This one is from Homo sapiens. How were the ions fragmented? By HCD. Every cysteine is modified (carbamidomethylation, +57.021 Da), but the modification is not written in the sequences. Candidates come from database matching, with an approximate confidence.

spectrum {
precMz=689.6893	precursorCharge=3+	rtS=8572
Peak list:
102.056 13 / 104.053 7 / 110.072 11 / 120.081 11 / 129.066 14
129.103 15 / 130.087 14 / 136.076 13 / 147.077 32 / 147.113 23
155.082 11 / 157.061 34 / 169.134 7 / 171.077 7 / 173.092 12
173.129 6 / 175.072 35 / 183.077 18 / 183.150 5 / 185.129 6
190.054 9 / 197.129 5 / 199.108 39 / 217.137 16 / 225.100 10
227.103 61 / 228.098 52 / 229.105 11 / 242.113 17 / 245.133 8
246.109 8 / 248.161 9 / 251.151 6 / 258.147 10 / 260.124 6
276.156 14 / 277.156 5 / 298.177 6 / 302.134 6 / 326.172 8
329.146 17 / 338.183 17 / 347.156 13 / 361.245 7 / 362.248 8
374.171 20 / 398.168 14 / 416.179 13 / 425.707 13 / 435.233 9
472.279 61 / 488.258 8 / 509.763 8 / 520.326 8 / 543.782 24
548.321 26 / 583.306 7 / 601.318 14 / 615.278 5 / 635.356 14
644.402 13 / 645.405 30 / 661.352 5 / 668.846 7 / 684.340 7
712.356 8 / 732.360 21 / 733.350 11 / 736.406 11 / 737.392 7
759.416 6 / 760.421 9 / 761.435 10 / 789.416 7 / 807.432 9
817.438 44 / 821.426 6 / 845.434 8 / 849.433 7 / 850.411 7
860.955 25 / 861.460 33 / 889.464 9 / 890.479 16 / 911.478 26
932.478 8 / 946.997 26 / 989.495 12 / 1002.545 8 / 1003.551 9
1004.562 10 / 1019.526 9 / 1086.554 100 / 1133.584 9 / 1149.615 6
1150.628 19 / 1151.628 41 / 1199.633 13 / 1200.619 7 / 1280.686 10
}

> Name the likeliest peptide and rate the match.
- SSATSPISHLPGSLMEPVEK, high, 99%

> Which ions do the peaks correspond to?
1086.554 = y10, 472.279 = y4, 227.103 = internal EP, 228.098 = b3-H2O, 817.438 = y15 2+, 199.108 = internal EP-CO, 175.072 = b2, 157.061 = b2-H2O, 861.460 = y16 2+ 13C, 147.077 = a2, 911.478 = y17 2+, 946.997 = y18 2+, 548.321 = internal PISHL, 860.955 = y16 2+, 543.782 = y10 2+, 147.113 = y1, 732.360 = y6, 329.146 = b4-H2O, 338.183 = internal ISH, 242.113 = internal PGS, 217.137 = internal LM-CO, 129.103 = y1-H2O, 130.087 = y1-NH3, 601.318 = y5, 276.156 = y2, 416.179 = b5-H2O, 102.056 = immonium E, 347.156 = b4, 425.707 = b9-H2O 2+, 1199.633 = y11, 989.495 = y9, 173.092 = internal AT, 155.082 = internal PG, 110.072 = immonium H, 225.100 = internal SH, 258.147 = y2-H2O, 435.233 = internal PISH, 326.172 = internal EPV, 246.109 = b3, 245.133 = internal LM, 932.478 = y8, 169.134 = internal PV-CO, 104.053 = immonium M, 583.306 = y5-H2O, 668.846 = y12 2+, 850.411 = b9-H2O, 298.177 = internal SPI, 251.151 = internal HL, 260.124 = internal SAT, 197.129 = internal PV, 615.278 = internal PGSLME

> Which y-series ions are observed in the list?
y1, y2, y4, y5, y6, y8, y9, y10, y11, y12, y15, y16, y17 and y18.

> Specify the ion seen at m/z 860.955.
mz=860.955; ion=y16 2+; description=the last 16 residues (SPISHLPGSLMEPVEK), charge 2+